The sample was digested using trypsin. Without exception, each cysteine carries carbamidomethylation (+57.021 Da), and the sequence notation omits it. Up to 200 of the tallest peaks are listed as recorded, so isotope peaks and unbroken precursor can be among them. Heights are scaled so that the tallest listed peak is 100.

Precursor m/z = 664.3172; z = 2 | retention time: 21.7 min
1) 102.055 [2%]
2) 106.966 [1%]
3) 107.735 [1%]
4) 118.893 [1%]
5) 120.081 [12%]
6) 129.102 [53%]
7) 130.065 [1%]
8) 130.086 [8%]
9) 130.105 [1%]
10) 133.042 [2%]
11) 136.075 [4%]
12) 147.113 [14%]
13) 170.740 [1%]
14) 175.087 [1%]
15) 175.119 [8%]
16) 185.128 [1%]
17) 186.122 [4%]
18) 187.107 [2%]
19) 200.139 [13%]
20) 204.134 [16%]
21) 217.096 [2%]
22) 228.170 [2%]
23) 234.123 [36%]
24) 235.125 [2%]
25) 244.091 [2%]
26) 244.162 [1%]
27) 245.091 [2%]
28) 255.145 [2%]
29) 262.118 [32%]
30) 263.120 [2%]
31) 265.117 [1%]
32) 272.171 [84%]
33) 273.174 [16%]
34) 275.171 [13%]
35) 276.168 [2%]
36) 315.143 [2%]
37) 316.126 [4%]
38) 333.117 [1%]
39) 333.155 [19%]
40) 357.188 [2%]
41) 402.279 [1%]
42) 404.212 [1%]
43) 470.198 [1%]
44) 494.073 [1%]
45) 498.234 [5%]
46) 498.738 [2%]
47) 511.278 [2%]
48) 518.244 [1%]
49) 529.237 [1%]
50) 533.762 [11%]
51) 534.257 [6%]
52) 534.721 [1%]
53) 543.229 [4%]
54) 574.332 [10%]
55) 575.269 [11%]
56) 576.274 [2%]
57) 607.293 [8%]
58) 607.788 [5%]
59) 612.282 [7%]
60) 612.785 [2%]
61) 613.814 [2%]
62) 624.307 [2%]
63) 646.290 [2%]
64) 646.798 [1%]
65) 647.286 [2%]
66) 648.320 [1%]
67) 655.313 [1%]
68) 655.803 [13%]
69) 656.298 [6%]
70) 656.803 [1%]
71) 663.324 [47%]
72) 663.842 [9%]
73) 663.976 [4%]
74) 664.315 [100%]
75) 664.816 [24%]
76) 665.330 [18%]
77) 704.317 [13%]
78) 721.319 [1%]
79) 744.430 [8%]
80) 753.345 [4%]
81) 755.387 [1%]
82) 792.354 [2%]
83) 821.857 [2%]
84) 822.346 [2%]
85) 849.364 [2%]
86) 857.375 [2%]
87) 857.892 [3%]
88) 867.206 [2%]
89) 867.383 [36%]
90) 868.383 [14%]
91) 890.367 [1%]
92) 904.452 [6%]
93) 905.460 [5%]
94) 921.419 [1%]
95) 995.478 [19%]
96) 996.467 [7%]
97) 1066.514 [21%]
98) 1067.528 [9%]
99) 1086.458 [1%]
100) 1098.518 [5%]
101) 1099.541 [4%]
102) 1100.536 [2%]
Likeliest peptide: NFAKYEGNEAGK 99%
Elemental formula: C58H86N16O20
Calculated mass: 1326.6204 Da
Intensity explained: 60%
Bonds covered: 10 of 11
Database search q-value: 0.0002
Neutral mass: 1326.620 Da
Order not fixed by the main ion series: G7-N8
Fragment annotation: {"147.113": "y1", "204.134": "y2", "275.171": "y3", "404.212": "y4", "704.317": "y7", "867.383": "y8", "995.478": "y9", "1066.514": "y10", "533.762": "y10(2+)", "607.293": "y11(2+)", "262.118": "b2", "333.155": "b3", "624.307": "b5", "753.345": "b6", "129.102": "y1-18", "130.086": "y1-17", "186.122": "y2-18", "187.107": "y2-17", "849.364": "y8-18", "245.091": "b2-17", "315.143": "b3-18", "316.126": "b3-17", "234.123": "a2", "655.313": "precursor-18(2+)", "655.803": "precursor-17(2+)", "664.315": "precursor(2+)", "200.139": "int. AK", "244.091": "int. NE", "102.055": "E immonium", "120.081": "F immonium", "136.075": "Y immonium", "130.105": "y1-18 isotope", "235.125": "a2 isotope", "263.120": "b2 isotope", "656.298": "precursor-17(2+) isotope", "656.803": "precursor-17(2+) 2nd isotope", "664.816": "precursor(2+) isotope", "868.383": "y8 isotope"}